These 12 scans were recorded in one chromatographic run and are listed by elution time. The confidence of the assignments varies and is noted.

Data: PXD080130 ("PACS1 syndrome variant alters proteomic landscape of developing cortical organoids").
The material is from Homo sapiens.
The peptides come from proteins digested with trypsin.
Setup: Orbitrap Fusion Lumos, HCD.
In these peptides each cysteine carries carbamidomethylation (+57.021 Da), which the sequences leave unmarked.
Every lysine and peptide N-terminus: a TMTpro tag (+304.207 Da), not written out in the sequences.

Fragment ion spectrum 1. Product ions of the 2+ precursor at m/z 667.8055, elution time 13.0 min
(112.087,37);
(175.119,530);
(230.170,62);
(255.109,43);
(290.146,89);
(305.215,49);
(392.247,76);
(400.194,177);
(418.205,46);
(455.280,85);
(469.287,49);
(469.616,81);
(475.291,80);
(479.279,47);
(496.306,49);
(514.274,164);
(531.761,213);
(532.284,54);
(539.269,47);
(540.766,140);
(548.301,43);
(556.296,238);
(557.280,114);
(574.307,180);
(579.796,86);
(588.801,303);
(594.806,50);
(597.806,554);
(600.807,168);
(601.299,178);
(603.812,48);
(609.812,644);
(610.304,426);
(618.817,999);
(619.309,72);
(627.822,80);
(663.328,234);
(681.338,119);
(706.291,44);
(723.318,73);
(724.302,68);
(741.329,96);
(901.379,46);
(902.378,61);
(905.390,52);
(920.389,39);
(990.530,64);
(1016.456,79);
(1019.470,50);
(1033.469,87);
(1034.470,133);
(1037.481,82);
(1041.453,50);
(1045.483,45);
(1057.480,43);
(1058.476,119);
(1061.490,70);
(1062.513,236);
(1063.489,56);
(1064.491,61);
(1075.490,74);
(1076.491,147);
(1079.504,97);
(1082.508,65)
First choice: SSS(+79.97)DAGRDR
Confidence in the match: 95%
Error: +1.2 ppm
Intensity explained: 38%
Cleavages seen: 5 of 8
Source protein: Neuron navigator 1 (NAV1, Q8NEY1)
Protein positions: 577-585
Ions assigned: 175.119: y1 | 290.146: y2 | 574.307: y5 | 392.247: b1 | 479.279: b2 | 556.296: y5-H2O | 557.280: y5-NH3 | 548.301: b3-H3PO4 | 663.328: b4-H3PO4 | 1062.513: b8-H3PO4 | 531.761: b8-H3PO4++ | 618.817: prec-H3PO4++ | 400.194: int. DAGR | 112.087: imm R-NH3 | 305.215: cleaved tag

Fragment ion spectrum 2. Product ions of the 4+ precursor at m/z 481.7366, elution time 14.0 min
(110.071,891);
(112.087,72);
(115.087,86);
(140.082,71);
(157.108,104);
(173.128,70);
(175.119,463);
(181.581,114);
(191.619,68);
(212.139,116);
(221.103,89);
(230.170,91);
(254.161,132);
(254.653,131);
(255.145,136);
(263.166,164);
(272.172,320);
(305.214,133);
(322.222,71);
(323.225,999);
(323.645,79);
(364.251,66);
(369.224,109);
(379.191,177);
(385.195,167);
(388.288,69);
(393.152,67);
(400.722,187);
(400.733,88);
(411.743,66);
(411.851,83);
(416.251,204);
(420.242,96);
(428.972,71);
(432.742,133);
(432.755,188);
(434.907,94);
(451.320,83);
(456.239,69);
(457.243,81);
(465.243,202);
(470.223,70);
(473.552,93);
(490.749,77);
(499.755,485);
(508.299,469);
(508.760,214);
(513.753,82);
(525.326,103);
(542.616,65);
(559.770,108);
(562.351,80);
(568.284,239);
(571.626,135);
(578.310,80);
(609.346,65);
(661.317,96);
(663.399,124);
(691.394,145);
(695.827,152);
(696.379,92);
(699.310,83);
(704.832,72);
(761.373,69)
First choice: LSGEHS(+79.97)ESSTPRPR
Confidence in the match: 95%
Error: +0.0 ppm
Intensity explained: 52%
Cleavages seen: 7 of 13
Source protein: Pogo transposable element with ZNF domain (POGZ, Q7Z3K3)
Protein positions: 1359-1372
Ions assigned: 175.119: y1 | 272.172: y2 | 525.326: y4 | 263.166: y4++ | 400.722: y7++ | 465.243: y8++ | 411.851: y10+++ | 562.351: b3 | 691.394: b4 | 157.108: y1-H2O | 254.161: y2-H2O | 255.145: y2-NH3 | 508.299: y4-NH3 | 254.653: y4-NH3++ | 609.346: y5-NH3 | 696.379: y6-NH3 | 456.239: y8-H2O++ | 499.755: y9-H3PO4++ | 568.284: y10-H3PO4++ | 661.317: y12-H3PO4++ | 704.832: y13-H3PO4++ | 663.399: a4 | 457.243: prec-H3PO4++++ | 110.071: imm H | 112.087: imm R-NH3 | 305.214: cleaved tag

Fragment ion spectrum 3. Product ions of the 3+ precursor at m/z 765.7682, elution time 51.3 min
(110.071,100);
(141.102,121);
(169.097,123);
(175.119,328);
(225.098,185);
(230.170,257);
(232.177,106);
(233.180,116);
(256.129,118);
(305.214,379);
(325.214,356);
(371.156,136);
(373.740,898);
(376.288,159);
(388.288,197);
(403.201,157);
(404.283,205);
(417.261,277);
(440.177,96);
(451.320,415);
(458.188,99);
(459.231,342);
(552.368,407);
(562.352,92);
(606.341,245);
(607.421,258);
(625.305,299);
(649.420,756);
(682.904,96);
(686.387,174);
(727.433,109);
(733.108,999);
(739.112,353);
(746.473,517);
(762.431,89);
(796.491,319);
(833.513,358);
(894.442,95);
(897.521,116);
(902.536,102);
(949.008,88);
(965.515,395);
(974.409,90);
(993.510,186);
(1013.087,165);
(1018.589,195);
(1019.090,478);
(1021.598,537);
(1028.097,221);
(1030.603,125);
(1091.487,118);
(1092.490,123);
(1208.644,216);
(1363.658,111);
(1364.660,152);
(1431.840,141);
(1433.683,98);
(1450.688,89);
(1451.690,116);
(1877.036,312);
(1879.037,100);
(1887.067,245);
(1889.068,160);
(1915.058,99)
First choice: VSDGVTKS(+79.97)PEKR
Confidence in the match: 98%
Error: +0.5 ppm
Intensity explained: 26%
Cleavages seen: 6 of 11
Source protein: Microtubule-associated protein 2 (MAP2, P11137)
Protein positions: 1527-1538
Ions assigned: 175.119: y1 | 607.421: y2 | 833.513: y4 | 417.261: y4++ | 404.283: b1 | 606.341: b3 | 762.431: b5 | 902.536: y5-H3PO4 | 796.491: y9-H3PO4++ | 897.521: y11-H3PO4++ | 682.904: b8-H3PO4++ | 376.288: a1 | 733.108: prec-H3PO4+++ | 305.214: cleaved tag

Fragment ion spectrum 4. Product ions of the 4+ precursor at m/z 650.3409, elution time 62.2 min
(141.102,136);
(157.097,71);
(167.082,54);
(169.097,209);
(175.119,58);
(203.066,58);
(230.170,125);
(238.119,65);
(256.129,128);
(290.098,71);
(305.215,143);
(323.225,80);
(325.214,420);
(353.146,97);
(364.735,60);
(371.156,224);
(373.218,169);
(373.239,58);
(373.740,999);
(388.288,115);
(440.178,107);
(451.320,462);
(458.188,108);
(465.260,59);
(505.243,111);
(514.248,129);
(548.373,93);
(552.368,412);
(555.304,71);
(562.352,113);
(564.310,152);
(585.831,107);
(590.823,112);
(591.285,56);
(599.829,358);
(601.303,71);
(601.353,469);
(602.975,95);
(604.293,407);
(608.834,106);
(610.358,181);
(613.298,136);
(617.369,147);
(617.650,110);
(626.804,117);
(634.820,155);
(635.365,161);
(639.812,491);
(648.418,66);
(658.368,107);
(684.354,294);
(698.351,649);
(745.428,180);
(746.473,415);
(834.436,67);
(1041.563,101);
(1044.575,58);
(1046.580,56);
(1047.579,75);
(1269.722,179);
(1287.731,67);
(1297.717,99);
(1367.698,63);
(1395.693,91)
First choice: RSS(+79.97)QPSPTAVPASDSPPTK
Confidence in the match: 60%
Runners-up: RS(+79.97)SQPSPTAVPASDSPPTK (35%); RSSQPS(+79.97)PTAVPASDSPPTK (5%)
Source protein: MAP7 domain-containing protein 1 (MAP7D1, Q3KQU3)
Protein positions: 111-129
Ions assigned, taking the likeliest candidate: 451.320: y1 | 552.368: y2 | 325.214: y3++ | 746.473: y4 | 373.740: y4++ | 514.248: b6++ | 613.298: b8++ | 1395.693: b10 | 698.351: b10++ | 364.735: y4-H2O++ | 617.369: b3-H3PO4 | 745.428: b4-H3PO4 | 373.218: b4-H3PO4++ | 465.260: b6-H3PO4++ | 505.243: b6-H2O++ | 564.310: b8-H3PO4++ | 604.293: b8-H2O++ | 599.829: b9-H3PO4++ | 639.812: b9-H2O++ | 1297.717: b10-H3PO4 | 834.436: b14-H3PO4++ | 1367.698: a10 | 141.102: int. PA-CO | 169.097: int. PA | 203.066: int. SD | 238.119: int. PAS-H2O | 256.129: int. PAS | 290.098: int. SDS | 371.156: int. PASD | 458.188: int. PASDS | 305.215: cleaved tag

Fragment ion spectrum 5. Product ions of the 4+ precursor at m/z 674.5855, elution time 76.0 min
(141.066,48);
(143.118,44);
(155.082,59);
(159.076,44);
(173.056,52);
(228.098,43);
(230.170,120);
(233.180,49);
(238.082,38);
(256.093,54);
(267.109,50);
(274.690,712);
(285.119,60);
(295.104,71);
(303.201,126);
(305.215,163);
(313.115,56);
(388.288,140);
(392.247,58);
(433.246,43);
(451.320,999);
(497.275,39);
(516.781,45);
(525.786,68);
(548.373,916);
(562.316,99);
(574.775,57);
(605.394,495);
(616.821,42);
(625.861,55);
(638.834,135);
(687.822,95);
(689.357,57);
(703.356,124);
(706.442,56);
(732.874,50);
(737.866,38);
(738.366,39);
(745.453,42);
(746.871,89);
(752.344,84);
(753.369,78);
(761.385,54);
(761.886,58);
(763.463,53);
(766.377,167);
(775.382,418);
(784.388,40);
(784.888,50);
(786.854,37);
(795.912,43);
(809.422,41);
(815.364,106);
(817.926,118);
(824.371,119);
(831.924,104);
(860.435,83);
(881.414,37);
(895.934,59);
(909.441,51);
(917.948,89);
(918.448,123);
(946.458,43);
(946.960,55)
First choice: STS(+79.97)FRQGPEESGLGDGTGPK
Confidence in the match: 50%
Runners-up: ST(+79.97)SFRQGPEESGLGDGTGPK (45%)
Source protein: Unconventional myosin-XVIIIa (MYO18A, Q92614)
Protein positions: 726-745
Ions assigned, taking the likeliest candidate: 451.320: y1 | 548.373: y2 | 274.690: y2++ | 605.394: y3 | 303.201: y3++ | 706.442: y4 | 763.463: y5 | 392.247: b1 | 574.775: b7++ | 687.822: b9++ | 752.344: b10++ | 824.371: b12++ | 745.453: y5-H2O | 562.316: b3-H3PO4 | 433.246: b5-H3PO4++ | 497.275: b6-H3PO4++ | 525.786: b7-H3PO4++ | 638.834: b9-H3PO4++ | 703.356: b10-H3PO4++ | 746.871: b11-H3PO4++ | 786.854: b11-H2O++ | 775.382: b12-H3PO4++ | 815.364: b12-H2O++ | 831.924: b13-H3PO4++ | 860.435: b14-H3PO4++ | 917.948: b15-H3PO4++ | 946.458: b16-H3PO4++ | 141.066: int. GT-H2O | 155.082: int. GP | 159.076: int. GT | 173.056: int. GD | 305.215: cleaved tag | 918.448: b15-H3PO4++ 13C | 946.960: b16-H3PO4++ 13C

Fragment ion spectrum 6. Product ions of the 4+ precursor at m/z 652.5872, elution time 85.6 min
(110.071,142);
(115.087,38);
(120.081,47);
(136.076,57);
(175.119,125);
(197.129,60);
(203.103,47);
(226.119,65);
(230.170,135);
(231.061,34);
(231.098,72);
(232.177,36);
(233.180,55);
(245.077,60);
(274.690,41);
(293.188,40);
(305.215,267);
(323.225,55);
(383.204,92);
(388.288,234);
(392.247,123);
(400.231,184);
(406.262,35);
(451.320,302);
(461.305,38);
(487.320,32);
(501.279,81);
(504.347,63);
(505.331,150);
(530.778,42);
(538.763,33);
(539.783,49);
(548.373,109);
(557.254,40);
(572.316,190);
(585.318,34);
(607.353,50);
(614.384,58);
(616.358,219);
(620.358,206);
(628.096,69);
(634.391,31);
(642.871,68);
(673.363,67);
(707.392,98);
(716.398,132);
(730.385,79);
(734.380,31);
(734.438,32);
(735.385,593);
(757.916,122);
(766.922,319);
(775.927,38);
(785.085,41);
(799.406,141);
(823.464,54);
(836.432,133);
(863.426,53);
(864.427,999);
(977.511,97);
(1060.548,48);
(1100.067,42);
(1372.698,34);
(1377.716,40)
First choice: SIDDEITEAKS(+79.97)GTATPQR
Confidence in the match: 99%
Error: +4.3 ppm
Intensity explained: 69%
Cleavages seen: 12 of 17
Source protein: 5'-AMP-activated protein kinase catalytic subunit alpha-1 (PRKAA1, Q13131)
Protein positions: 476-493
Ions assigned: 175.119: y1 | 400.231: y3 | 501.279: y4 | 572.316: y5 | 673.363: y6 | 730.385: y7 | 392.247: b1 | 505.331: b2 | 620.358: b3 | 735.385: b4 | 864.427: b5 | 977.511: b6 | 383.204: y3-NH3 | 799.406: y8-H3PO4 | 616.358: y9-H3PO4++ | 716.398: y11-H3PO4++ | 766.922: y12-H3PO4++ | 823.464: y13-H3PO4++ | 487.320: b2-H2O | 1060.548: b7-H2O | 707.392: a4 | 836.432: a5 | 628.096: prec-H3PO4++++ | 203.103: int. TE-CO | 226.119: int. PQ | 231.061: int. DD | 231.098: int. TE | 245.077: int. DE | 504.347: int. AK | 734.438: int. TEAK | 305.215: cleaved tag

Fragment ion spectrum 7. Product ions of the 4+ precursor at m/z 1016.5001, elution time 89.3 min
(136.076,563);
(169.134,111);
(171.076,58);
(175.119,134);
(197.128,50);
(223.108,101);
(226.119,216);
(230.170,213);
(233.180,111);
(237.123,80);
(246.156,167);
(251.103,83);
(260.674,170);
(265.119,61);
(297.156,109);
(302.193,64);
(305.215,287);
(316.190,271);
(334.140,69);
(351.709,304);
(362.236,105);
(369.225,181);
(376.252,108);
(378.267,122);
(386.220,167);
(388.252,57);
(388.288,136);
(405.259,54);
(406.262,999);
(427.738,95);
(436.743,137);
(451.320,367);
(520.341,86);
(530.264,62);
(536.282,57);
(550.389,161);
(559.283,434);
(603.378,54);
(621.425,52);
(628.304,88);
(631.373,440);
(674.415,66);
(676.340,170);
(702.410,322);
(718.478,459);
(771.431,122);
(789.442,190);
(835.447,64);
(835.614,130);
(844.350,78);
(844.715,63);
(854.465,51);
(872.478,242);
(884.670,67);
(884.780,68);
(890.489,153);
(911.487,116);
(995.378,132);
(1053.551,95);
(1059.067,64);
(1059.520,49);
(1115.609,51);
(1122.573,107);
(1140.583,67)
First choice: TPQASTYSYETSDLCYTAEKKS(+79.97)PSEAR
Confidence in the match: 95%
Error: -0.9 ppm
Intensity explained: 54%
Cleavages seen: 10 of 26
Source protein: Microtubule-associated protein 1B (MAP1B, P46821)
Protein positions: 2051-2077
Ions assigned: 175.119: y1 | 246.156: y2 | 559.283: y5 | 406.262: b1 | 631.373: b3 | 702.410: b4 | 789.442: b5 | 890.489: b6 | 1053.551: b7 | 1140.583: b8 | 223.108: y4-NH3++ | 628.304: y6-H3PO4 | 1059.067: y13-H3PO4++ | 1115.609: y14-H3PO4++ | 771.431: b5-H2O | 872.478: b6-H2O | 1122.573: b8-H2O | 378.267: a1 | 603.378: a3 | 674.415: a4 | 226.119: int. PQ | 237.123: int. TY-CO | 251.103: int. YS | 265.119: int. TY | 297.156: int. PQA | 136.076: imm Y | 305.215: cleaved tag

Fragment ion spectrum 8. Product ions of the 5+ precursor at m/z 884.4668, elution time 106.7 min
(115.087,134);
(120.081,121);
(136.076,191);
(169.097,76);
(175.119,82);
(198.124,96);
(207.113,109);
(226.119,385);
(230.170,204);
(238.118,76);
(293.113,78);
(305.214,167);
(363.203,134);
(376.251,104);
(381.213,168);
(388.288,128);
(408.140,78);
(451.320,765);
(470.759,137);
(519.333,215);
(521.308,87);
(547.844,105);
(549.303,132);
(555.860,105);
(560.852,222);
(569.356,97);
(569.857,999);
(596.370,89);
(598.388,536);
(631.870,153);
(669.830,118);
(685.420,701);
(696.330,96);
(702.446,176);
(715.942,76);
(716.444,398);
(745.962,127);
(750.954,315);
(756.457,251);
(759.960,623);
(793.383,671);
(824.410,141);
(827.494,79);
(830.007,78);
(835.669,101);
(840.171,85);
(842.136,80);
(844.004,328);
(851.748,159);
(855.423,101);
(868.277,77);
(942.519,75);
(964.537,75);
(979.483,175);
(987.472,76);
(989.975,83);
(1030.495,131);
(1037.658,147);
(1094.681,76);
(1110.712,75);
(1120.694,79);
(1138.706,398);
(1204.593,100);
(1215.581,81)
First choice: AKTQTPPVSPAPQPTEERLPSS(+79.97)PVYEDAASFK
Confidence in the match: 45%
Runners-up: AKTQTPPVSPAPQPTEERLPSSPVY(+79.97)EDAASFK (20%); AKTQTPPVSPAPQPTEERLPS(+79.97)SPVYEDAASFK (10%); AKTQTPPVSPAPQPT(+79.97)EERLPSSPVYEDAASFK (10%)
Source protein: Src substrate cortactin (CTTN, Q14247)
Protein positions: 397-428
Ions assigned, taking the likeliest candidate: 451.320: y1 | 598.388: y2 | 685.420: y3 | 756.457: y4 | 827.494: y5 | 942.519: y6 | 376.251: b1 | 1037.658: b4 | 519.333: b4++ | 1138.706: b5 | 569.857: b5++ | 716.444: b8++ | 759.960: b9++ | 844.004: b11++ | 842.136: b18+++ | 1120.694: b5-H2O | 560.852: b5-H2O++ | 750.954: b9-H2O++ | 1110.712: a5 | 169.097: int. PA | 198.124: int. PQ-CO | 226.119: int. PQ | 293.113: int. YE | 381.213: int. PPVS | 408.140: int. YED | 549.303: int. PPVSPA | 120.081: imm F | 136.076: imm Y | 305.214: cleaved tag

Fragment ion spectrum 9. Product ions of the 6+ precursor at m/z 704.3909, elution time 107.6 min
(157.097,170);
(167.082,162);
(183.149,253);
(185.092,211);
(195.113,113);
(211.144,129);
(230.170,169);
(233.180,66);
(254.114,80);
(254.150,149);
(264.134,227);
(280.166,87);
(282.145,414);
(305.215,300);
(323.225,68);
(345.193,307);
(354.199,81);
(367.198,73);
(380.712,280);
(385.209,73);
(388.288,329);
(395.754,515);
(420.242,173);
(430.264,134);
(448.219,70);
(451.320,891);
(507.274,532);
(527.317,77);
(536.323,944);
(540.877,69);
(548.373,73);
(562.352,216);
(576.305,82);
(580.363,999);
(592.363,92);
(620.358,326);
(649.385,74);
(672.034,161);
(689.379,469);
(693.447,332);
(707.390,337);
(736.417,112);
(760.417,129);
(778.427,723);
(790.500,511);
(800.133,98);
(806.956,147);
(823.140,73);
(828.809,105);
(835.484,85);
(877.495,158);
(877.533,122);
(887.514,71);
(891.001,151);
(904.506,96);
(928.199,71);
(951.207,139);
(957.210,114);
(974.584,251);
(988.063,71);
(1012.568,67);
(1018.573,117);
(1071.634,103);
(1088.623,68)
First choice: DSISAVSSEKVS(+79.97)PSKSPSLSPSPPSPLEK
Confidence in the match: 65%
Runners-up: DSISAVSSEKVSPSKSPSLS(+79.97)PSPPSPLEK (10%); DSISAVSSEKVSPSKS(+79.97)PSLSPSPPSPLEK (5%); DSISAVSSEKVSPSKSPSLSPS(+79.97)PPSPLEK (5%)
Source protein: Microtubule-associated protein 1B (MAP1B, P46821)
Protein positions: 1241-1269
Ions assigned, taking the likeliest candidate: 451.320: y1 | 580.363: y2 | 693.447: y3 | 790.500: y4 | 395.754: y4++ | 877.533: y5 | 974.584: y6 | 1071.634: y7 | 536.323: y7++ | 420.242: b1 | 507.274: b2 | 620.358: b3 | 707.390: b4 | 778.427: b5 | 877.495: b6 | 806.956: b10++ | 562.352: y2-H2O | 430.264: y5-H2O++ | 527.317: y7-H2O++ | 689.379: b4-H2O | 760.417: b5-H2O | 891.001: b12-H3PO4++ | 592.363: a3 | 157.097: int. PS-CO | 167.082: int. PS-H2O | 183.149: int. PL-CO | 185.092: int. PS | 195.113: int. PP | 211.144: int. PL | 264.134: int. PSP-H2O | 282.145: int. PSP | 385.209: int. SPSL | 649.385: int. SEK | 736.417: int. SSEK | 305.215: cleaved tag

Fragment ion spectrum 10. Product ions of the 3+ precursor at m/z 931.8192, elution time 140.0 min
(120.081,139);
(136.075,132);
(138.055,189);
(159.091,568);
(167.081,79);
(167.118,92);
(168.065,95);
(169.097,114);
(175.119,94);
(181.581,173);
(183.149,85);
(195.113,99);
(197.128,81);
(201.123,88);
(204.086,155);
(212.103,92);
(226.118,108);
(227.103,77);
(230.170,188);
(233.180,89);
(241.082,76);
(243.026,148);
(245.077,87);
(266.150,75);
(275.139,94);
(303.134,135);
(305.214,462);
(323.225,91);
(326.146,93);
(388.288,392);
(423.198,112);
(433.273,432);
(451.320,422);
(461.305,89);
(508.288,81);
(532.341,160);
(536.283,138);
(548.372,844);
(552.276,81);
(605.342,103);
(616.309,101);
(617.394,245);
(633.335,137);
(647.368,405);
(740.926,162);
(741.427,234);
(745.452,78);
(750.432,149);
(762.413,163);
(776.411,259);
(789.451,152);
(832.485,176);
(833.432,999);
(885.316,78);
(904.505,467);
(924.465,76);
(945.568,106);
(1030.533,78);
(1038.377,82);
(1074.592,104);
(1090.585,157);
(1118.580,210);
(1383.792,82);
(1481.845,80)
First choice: QVDEGVWPPPNNLLSQS(+79.97)PK
Confidence in the match: 98%
Error: -1.3 ppm
Intensity explained: 61%
Cleavages seen: 8 of 18
Source protein: SRC kinase signaling inhibitor 1 (SRCIN1, Q9C0H9)
Protein positions: 828-846
Ions assigned: 451.320: y1 | 548.372: y2 | 433.273: b1 | 532.341: b2 | 647.368: b3 | 776.411: b4 | 833.432: b5 | 1118.580: b7 | 617.394: y3-H3PO4 | 745.452: y4-H3PO4 | 832.485: y5-H3PO4 | 945.568: y6-H3PO4 | 1383.792: y10-H3PO4 | 740.926: y11-H3PO4++ | 789.451: y12-H3PO4++ | 1090.585: a7 | 167.118: int. PP-CO | 195.113: int. PP | 201.123: int. LS | 212.103: int. PN | 245.077: int. DE | 326.146: int. PNN | 423.198: int. PPNN | 536.283: int. PPNNL | 633.335: int. PPPNNL | 159.091: imm W | 305.214: cleaved tag | 741.427: y11-H3PO4++ 13C

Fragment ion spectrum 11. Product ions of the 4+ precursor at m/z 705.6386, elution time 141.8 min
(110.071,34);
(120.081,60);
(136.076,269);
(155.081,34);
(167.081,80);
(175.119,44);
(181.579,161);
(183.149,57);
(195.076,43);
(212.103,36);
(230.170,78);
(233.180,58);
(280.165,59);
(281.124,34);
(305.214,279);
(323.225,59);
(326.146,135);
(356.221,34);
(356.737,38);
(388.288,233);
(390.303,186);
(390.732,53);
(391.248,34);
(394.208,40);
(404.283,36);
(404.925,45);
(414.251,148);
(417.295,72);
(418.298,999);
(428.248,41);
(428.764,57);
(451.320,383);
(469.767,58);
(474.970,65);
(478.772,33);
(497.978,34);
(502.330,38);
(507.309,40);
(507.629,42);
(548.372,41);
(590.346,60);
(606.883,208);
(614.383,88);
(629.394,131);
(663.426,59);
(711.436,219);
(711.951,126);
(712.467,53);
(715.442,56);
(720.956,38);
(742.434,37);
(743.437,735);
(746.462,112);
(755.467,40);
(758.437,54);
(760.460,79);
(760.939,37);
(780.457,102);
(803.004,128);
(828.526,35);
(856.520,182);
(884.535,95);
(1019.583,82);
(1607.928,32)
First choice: IPGGNIYIS(+79.97)PLKS(+79.97)PYK
Confidence in the match: 90%
Runners-up: IPGGNIY(+79.97)ISPLKS(+79.97)PYK (10%)
Error: -0.1 ppm
Intensity explained: 64%
Cleavages seen: 9 of 15
Source protein: Retinoblastoma-associated protein (RB1, P06400)
Protein positions: 799-814
Ions assigned, taking the likeliest candidate: 451.320: y1 | 614.383: y2 | 711.436: y3 | 356.221: y3++ | 760.939: y7++ | 507.629: y7+++ | 418.298: b1 | 629.394: b4 | 743.437: b5 | 856.520: b6 | 1019.583: b7 | 780.457: y4-H3PO4 | 390.732: y4-H3PO4++ | 606.883: y5-H3PO4++ | 663.426: y6-H3PO4++ | 711.951: y7-H3PO4++ | 390.303: a1 | 715.442: a5 | 828.526: a6 | 155.081: int. PG | 212.103: int. PGG | 326.146: int. PGGN | 136.076: imm Y | 305.214: cleaved tag

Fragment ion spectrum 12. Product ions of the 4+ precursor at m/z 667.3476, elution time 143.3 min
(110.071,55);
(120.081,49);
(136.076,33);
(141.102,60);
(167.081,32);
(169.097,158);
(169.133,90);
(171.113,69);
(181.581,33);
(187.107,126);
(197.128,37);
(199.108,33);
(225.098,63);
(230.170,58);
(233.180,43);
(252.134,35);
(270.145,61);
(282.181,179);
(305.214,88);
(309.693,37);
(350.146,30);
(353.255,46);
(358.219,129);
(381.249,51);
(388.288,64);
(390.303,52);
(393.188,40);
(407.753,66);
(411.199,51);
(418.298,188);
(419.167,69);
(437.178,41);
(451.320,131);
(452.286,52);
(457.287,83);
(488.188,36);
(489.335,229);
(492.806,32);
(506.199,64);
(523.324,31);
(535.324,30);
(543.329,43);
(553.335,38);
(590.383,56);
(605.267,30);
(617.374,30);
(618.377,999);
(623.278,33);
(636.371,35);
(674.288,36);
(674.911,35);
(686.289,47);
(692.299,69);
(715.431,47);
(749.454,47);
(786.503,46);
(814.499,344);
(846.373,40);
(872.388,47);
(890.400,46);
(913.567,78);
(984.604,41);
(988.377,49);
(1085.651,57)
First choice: LAEPVVATPALVAAAPTS(+79.97)PDHSPA
Confidence in the match: 95%
Error: -2.8 ppm
Intensity explained: 71%
Cleavages seen: 12 of 23
Source protein: Voltage-dependent calcium channel beta subunit-associated regulatory protein (CBARP, Q8N350)
Protein positions: 682-705
Ions assigned: 187.107: y2 | 411.199: y4 | 623.278: y6 | 988.377: y9 | 418.298: b1 | 489.335: b2 | 618.377: b3 | 715.431: b4 | 814.499: b5 | 913.567: b6 | 984.604: b7 | 1085.651: b8 | 169.097: y2-H2O | 393.188: y4-H2O | 605.267: y6-H2O | 692.299: y7-H3PO4 | 890.400: y9-H3PO4 | 390.303: a1 | 590.383: a3 | 786.503: a5 | 169.133: int. PV-CO | 171.113: int. VA | 197.128: int. PV | 199.108: int. TP | 225.098: int. HS | 252.134: int. ATP-H2O | 270.145: int. ATP | 282.181: int. PAL | 350.146: int. PDH | 381.249: int. PALV | 437.178: int. PDHS | 452.286: int. PALVA | 523.324: int. PALVAA | 110.071: imm H | 305.214: cleaved tag